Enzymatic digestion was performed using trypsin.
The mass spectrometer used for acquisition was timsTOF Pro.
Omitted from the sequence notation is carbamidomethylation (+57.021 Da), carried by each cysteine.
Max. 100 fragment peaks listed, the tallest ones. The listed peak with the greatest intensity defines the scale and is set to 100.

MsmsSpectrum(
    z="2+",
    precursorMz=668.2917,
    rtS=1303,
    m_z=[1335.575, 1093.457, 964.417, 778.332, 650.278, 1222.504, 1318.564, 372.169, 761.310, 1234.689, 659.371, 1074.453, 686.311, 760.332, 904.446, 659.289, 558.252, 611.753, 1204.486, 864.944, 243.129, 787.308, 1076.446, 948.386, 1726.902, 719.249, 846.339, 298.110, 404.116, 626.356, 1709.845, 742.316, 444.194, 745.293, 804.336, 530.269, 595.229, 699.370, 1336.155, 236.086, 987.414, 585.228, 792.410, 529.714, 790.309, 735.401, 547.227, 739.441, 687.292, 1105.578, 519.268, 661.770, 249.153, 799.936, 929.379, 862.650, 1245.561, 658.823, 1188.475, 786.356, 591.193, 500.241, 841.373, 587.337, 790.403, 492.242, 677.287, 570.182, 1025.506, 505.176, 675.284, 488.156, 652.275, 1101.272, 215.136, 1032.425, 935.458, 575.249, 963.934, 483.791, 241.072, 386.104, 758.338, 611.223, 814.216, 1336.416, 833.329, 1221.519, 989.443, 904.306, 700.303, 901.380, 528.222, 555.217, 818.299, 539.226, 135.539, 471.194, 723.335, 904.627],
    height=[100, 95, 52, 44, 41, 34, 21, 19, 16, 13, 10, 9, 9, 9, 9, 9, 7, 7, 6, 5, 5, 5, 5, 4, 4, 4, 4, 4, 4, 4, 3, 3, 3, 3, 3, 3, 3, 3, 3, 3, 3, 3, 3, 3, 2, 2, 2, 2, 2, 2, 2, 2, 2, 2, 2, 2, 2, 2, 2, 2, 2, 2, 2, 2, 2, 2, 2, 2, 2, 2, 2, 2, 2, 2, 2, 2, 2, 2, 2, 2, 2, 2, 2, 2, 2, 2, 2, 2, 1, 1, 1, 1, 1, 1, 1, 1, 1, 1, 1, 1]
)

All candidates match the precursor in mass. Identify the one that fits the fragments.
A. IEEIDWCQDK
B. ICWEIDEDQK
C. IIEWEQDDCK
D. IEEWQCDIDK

D.

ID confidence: 99%
Ions assigned:
a2	215.136
b2	243.129
b3	372.169
y8 2+	547.227
b4	558.252
y9 2+	611.753
y5	650.278
p-H2O 2+	659.289
b5	686.311
y6-H2O	760.332
y6-NH3	761.310
y6	778.332
b6	846.339
y7	964.417
b8	1074.453
y8	1093.457
y9-H2O	1204.486
y9	1222.504
p	1335.575